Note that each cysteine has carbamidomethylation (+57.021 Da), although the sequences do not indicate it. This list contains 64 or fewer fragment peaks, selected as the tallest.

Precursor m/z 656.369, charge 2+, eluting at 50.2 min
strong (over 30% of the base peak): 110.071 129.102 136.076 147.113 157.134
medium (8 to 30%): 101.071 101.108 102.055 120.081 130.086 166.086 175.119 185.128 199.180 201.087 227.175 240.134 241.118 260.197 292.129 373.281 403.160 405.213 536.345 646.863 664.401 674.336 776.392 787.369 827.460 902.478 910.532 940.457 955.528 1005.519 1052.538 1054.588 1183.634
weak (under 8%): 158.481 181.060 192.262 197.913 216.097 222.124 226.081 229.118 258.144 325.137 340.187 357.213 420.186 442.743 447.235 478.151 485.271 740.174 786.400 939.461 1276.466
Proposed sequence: KEVQYQYLLK - 99%
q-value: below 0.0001; Protein match: Leucine rich pentatricopeptide repeat containing (lrpprc, A0A8C4NXJ6); Species: Dicentrarchus labrax; Precursor neutral mass: 1310.723 Da; Residues whose order the peaks leave open: none
Peak identities: 101.071 (immonium Q), 101.108 (a1), 102.055 (immonium E), 129.102 (y1-H2O), 130.086 (y1-NH3), 136.076 (immonium Y), 147.113 (y1), 240.134 (b2-H2O), 241.118 (b2-NH3), 258.144 (b2), 260.197 (y2), 340.187 (b3-NH3), 357.213 (b3), 373.281 (y3), 405.213 (int(QYL)), 420.186 (int(QYQ)), 485.271 (b4), 536.345 (y4), 664.401 (y5), 776.392 (b6), 827.460 (y6), 939.461 (b7), 955.528 (y7), 1052.538 (b8), 1054.588 (y8), 1183.634 (y9)

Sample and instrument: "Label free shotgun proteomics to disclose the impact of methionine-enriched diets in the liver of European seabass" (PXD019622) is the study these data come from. The analysed material came from Dicentrarchus labrax. Sample conditions: material: liver; time: 85 days of feeding. Peptides were generated by digestion with trypsin. Spectra from Q Exactive.